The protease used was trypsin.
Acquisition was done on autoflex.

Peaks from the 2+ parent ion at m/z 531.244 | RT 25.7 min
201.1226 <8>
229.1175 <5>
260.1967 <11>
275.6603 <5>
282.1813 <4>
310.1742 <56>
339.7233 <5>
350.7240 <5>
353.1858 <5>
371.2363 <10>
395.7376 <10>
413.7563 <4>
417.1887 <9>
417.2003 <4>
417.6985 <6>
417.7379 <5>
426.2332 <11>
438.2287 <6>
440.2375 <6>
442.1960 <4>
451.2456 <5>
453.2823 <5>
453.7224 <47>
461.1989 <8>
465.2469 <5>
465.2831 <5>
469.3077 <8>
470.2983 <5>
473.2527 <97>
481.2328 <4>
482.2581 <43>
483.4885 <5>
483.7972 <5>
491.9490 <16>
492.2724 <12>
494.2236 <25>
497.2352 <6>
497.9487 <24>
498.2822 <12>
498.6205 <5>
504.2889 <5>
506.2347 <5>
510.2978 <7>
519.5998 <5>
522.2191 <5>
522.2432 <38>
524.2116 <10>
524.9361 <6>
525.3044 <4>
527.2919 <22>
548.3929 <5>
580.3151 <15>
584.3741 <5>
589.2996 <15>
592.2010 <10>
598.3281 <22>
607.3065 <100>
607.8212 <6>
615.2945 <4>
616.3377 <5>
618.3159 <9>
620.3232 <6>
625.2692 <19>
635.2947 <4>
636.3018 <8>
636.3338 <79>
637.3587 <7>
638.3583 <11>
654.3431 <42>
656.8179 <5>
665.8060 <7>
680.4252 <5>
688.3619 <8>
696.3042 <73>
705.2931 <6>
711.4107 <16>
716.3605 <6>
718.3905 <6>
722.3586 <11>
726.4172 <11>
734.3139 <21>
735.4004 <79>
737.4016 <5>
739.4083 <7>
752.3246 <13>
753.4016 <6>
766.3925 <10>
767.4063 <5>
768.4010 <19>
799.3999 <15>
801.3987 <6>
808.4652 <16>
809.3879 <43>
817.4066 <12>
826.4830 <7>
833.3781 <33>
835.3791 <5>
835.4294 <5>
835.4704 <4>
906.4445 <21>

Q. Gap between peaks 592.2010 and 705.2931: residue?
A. The gap is 113.0921, which matches leucine or isoleucine (L/I), residue mass 113.0841.

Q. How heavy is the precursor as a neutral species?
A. Multiplying (m/z − 1.00728) by 2 gives a neutral mass of 1060.473 Da.

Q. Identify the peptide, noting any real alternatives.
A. EVKLS[Phospho]DYK
Confidence: 99%
Could also be: nothing close

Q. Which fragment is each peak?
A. a2 201.12, b2 229.12, y2 310.17, y6²⁺ 417.19, y7-H3PO4²⁺ 417.74, b4 470.30, p-H3PO4²⁺ 482.26, y4-H3PO4 494.22, p-H2O²⁺ 522.24, int(KLS[Phospho]D) 524.21, y4 592.20, y5-H3PO4 607.31, b6-H3PO4 654.34, y5 705.29, b6-H2O 734.31, y6-H3PO4 735.40, b6 752.32, b7-H3PO4 817.41, y6 833.38

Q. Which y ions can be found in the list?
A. y2, y4, y5 and y6.

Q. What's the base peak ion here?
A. It is y5-H3PO4 at m/z 607.3065: the last 5 residues (LSDYK), charge 1+ after loss of phosphoric acid.